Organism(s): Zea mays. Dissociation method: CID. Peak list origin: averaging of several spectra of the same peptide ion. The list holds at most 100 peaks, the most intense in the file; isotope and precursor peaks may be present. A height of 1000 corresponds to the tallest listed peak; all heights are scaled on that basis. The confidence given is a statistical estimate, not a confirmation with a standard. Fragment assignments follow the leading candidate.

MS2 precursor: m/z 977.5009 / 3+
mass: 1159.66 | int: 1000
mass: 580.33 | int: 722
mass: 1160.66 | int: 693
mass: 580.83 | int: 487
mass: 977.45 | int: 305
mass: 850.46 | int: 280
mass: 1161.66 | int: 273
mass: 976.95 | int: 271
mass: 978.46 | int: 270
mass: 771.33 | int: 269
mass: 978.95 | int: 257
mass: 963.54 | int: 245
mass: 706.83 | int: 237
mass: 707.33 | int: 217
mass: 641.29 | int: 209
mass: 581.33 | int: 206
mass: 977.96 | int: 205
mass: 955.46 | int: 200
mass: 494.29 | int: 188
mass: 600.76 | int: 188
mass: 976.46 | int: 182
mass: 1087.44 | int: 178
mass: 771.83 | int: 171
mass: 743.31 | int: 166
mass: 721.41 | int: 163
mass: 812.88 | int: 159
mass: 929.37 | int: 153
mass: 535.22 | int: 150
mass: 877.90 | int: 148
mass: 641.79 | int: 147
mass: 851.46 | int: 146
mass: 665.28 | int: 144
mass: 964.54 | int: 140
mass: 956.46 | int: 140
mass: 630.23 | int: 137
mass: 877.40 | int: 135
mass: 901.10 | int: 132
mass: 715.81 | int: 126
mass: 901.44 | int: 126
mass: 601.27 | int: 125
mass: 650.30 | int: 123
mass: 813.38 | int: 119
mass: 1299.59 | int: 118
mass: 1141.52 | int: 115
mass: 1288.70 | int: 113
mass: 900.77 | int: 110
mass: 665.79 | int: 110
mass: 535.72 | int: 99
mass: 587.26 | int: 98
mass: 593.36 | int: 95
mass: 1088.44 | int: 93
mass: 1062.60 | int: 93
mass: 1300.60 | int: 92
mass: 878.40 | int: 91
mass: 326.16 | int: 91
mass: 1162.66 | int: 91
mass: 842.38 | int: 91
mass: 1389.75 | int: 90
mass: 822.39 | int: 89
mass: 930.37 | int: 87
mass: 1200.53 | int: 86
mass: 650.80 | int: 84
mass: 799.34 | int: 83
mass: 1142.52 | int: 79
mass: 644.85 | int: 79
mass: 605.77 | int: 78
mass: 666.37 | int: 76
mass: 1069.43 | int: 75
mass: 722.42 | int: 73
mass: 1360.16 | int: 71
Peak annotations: [(494.29, "y4"), (593.36, "y5 +V"), (721.41, "y6 +Q"), (850.46, "y7 +E"), (963.54, "y8 +I"), (1062.60, "y9 +V"), (1159.66, "y10 +P"), (580.33, "y10++"), (1288.70, "y11 +E"), (644.85, "y11++"), (1389.75, "y12 +T"), (842.38, "b8"), (955.46, "b9 +L"), (1141.52, "b11 +GE"), (1299.59, "b13 +SA"), (326.16, "int EPV"), (630.23, "int PTDNSD"), (666.37, "int PVIEQV"), (580.83, "y10++ iso1"), (581.33, "y10++ iso2"), (722.42, "y6 iso1"), (851.46, "y7 iso1"), (956.46, "b9 iso1"), (964.54, "y8 iso1"), (1142.52, "b11 iso1"), (1160.66, "y10 iso1"), (1161.66, "y10 iso2"), (1162.66, "y10 iso3"), (1300.60, "b13 iso1")]
Best candidate: LVPTDNSDLGESALETEPVIEQVFVTK, near certain, 99%
Order not shown by the fragments: L1-D8, G10-E11, S12-A13, L14-E15, F24-K27